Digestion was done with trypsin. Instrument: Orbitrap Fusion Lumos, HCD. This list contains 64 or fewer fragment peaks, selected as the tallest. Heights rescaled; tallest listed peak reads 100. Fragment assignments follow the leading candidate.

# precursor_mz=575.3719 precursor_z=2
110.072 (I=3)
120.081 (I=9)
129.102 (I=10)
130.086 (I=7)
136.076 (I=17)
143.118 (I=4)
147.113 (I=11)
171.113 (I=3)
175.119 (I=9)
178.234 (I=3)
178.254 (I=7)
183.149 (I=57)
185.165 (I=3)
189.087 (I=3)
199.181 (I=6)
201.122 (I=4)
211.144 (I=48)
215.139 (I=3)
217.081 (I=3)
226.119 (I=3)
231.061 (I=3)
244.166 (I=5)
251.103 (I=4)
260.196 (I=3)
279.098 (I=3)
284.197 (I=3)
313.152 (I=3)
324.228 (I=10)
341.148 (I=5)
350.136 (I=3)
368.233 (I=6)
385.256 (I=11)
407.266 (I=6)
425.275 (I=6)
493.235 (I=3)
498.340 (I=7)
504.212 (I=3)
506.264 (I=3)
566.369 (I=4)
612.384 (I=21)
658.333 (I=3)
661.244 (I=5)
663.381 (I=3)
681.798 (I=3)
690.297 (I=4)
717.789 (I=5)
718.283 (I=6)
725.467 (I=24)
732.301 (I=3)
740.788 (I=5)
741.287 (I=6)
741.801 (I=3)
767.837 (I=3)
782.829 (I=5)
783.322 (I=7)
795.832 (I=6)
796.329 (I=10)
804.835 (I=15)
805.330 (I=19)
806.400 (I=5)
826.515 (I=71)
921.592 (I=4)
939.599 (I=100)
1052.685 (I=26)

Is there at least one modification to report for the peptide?
No, nothing to report.

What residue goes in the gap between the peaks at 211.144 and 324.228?
Gap of 113.084 observed, consistent with residue mass 113.084 for leucine or isoleucine (L/I).

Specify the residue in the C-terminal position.
R = arginine.

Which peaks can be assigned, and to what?
175.12 y1 | 385.26 y3 | 498.34 y4 | 612.38 y5 | 725.47 y6 | 826.52 y7 | 939.60 y8 | 1052.69 y9 | 211.14 b2 | 324.23 b3 | 425.28 b4 | 368.23 y3-NH3 | 921.59 y8-H2O | 407.27 b4-H2O | 183.15 a2 | 566.37 p-H2O++ | 215.14 int(LT)

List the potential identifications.
PLLTLNLPIR
Conf.: near certain

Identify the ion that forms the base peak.
m/z 939.599 corresponds to y8, i.e. the last 8 residues (LTLNLPIR), charge 1+.

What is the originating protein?
RNA 2',3'-cyclic phosphodiesterase (Moth_1078, Q2RJJ7), residues 175 to 184; it is shared, with other genes numbering 2.

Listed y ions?
y1, y3, y4, y5, y6, y7, y8 and y9.

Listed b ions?
b2, b3 and b4.